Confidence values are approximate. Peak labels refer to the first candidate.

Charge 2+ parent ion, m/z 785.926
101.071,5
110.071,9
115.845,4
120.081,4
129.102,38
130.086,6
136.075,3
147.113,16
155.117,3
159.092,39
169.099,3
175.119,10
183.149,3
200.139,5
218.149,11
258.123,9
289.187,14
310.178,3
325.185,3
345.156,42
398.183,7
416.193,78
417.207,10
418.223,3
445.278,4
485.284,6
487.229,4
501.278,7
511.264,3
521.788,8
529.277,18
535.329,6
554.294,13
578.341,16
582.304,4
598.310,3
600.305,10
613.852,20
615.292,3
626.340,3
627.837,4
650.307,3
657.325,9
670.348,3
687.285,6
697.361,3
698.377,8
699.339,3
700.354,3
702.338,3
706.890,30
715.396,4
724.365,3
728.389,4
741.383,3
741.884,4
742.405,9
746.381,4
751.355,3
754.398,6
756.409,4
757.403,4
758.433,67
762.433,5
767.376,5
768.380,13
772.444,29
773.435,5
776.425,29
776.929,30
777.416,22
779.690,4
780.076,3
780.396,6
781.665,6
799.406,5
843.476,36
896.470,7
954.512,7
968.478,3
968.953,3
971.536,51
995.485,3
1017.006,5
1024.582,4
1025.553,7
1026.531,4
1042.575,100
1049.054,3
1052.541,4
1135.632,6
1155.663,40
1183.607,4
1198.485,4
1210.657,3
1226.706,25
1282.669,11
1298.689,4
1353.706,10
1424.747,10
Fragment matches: y1 = 147.113, y2 = 218.149, y3 = 289.187, y5 = 445.278, y8 = 772.444, y9 = 843.476, y10 = 971.536, y11 = 1042.575, y11^2+ = 521.788, y12 = 1155.663, y12^2+ = 578.341, y13 = 1226.706, y13^2+ = 613.852, y14^2+ = 706.890, y15^2+ = 742.405, b3 = 345.156, b4 = 416.193, b5 = 529.277, b6 = 600.305, b8 = 799.406, b12 = 1183.607, b13 = 1282.669, b14 = 1353.706, b15 = 1424.747, y1-H2O = 129.102, y1-NH3 = 130.086, y2-H2O = 200.139, y10-NH3 = 954.512, y11-NH3 = 1025.553, y14-NH3^2+ = 698.377, b4-H2O = 398.183, b5-H2O = 511.264, b6-H2O = 582.304, a5 = 501.278, p-H2O^2+ = 776.929, p-NH3^2+ = 777.416, AW internal = 258.123, Q immonium = 101.071, W immonium = 159.092
Top hit: SAWAIAQAGNRGVAAK
Confidence: secure, 99%
Runners-up: n/a
PTMs: none | Chemical formula: C68H111N23O20 | Monoisotopic mass: 1569.8376 Da | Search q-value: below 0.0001 | From protein: Tetratricopeptide TPR_2 repeat protein (Amuc_1240, B2URI0) | Species: Akkermansia muciniphila | Observed mass: 1569.837 Da | Order not fixed by the main ion series: G9-R11

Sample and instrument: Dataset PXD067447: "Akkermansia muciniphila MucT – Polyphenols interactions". Sample: Akkermansia muciniphila ATCC BAA-835. Sample details: strain: MucT (ATCC BAA-835); material: cells; medium: basal medium; treatment: vehicle control; time: 21 h. Enzymatic digestion was performed using trypsin. Fragmentation by HCD; spectra measured on Orbitrap Exploris 480.